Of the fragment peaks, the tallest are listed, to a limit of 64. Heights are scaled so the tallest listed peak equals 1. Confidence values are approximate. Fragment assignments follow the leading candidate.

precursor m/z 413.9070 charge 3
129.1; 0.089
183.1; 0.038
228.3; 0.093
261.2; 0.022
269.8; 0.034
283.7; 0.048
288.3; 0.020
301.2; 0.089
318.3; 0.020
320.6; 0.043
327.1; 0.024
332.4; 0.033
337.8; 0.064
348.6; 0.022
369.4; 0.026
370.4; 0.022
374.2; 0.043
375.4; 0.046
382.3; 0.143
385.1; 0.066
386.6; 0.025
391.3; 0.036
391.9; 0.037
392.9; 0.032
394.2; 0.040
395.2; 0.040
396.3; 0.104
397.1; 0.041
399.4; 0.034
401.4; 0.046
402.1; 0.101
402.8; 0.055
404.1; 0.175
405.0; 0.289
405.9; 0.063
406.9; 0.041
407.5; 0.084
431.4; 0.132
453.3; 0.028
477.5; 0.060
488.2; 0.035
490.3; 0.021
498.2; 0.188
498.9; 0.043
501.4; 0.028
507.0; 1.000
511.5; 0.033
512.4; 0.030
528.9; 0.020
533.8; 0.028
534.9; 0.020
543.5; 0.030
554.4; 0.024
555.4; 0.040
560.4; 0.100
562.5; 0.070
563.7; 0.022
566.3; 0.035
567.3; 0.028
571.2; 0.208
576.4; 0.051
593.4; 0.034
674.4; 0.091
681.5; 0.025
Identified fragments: 431.4 [y5+], 560.4 [y6+ +E], 674.4 [y7+ +N], 507.0 [y10++ +PQI], 571.2 [y11++ +K], 228.3 [b2+ +VK], 566.3 [b5+ +PQI], 129.1 [y1-H2O+], 396.3 [b7-H2O++]
Sequences that fit: {"VKPQINEGGGIK": "99%"}
Molecular formula: C54H94N16O17
Monoisotopic mass: 1238.6983 Da
Precursor error: +0.7 ppm
Backbone bonds with an ion: 5 of 11
Precursor neutral mass: 1238.699 Da
Residues whose order the peaks leave open: P3-I5, G8-K12

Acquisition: Organisms in this study: Bathymodiolus thermophilus and Bathymodiolus azoricus. Conditions of this sample: material: gill tissue. The sample was digested using trypsin. Expect fragment mass errors of up to 0.5 m/z.